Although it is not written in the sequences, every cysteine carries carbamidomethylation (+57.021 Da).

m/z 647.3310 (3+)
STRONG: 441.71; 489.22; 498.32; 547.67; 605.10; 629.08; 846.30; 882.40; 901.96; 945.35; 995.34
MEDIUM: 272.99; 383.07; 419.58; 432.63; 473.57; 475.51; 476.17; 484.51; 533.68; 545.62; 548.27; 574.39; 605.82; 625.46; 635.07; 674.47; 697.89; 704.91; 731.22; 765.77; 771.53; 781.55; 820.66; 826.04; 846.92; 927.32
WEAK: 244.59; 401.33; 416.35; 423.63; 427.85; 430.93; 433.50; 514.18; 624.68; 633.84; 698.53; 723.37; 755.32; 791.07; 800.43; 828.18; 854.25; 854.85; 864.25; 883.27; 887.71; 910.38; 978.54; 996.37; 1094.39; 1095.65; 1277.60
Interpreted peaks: 272.99 -> a_2 or y_6++; 423.63 -> y_9++; 441.71 -> b_7++; 473.57 -> y_10++; 498.32 -> b_8++; 547.67 -> b_9++; 605.10 -> b_10++; 624.68 -> b_11-H2O++; 633.84 -> b_11++; 698.53 -> b_12++; 731.22 -> y_8; 755.32 -> b_13++; 791.07 -> b_14++; 820.66 -> y_16++; 846.30 -> y_9; 854.85 -> b_16++; 882.40 -> b_7; 901.96 -> y_17++; 927.32 -> y_10-H2O; 945.35 -> y_10; 978.54 -> b_8-NH3; 995.34 -> b_8; 996.37 -> b_8 isotope
Possible peptides:
1) HYRPQVTIVN(+0.98)GENAAGGR - 0.99
Mods: deamidation on N10 | Chemical formula: C82H130N28O27 | Mass error: +2.7 ppm | Taxon: Trichococcus patagoniensis | Measured neutral mass: 1938.971 Da

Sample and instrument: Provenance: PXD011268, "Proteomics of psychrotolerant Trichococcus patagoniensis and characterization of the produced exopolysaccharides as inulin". Sample origin: Trichococcus patagoniensis. Conditions of this sample: strain: DSM 18806T; material: cells; treatment: growth at 30 °C; extract: French press lysate, in-gel tryptic digest; fraction: gel slice c. Protease for the digest: trypsin. MS2 spectra: CID, acquired on LTQ Orbitrap. Expect fragment mass errors of up to 0.5 m/z.